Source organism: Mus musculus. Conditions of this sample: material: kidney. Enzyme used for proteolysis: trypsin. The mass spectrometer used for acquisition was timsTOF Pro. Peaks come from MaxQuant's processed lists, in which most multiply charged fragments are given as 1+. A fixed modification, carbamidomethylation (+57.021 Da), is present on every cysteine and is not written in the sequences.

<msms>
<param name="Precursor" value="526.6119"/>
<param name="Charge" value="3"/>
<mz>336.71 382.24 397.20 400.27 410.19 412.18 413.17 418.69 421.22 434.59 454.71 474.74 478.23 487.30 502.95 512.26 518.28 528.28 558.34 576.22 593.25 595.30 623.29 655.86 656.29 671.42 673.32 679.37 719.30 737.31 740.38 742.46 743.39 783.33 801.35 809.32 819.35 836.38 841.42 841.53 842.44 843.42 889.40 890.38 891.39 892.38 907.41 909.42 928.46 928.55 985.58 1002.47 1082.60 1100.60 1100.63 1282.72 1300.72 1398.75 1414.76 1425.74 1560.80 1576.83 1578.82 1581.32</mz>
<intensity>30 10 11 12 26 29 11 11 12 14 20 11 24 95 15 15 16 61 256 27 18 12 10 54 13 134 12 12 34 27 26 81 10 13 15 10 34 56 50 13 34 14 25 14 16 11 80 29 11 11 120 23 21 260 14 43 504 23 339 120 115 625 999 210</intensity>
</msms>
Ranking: no reliable match
Observed mass: 1576.814 Da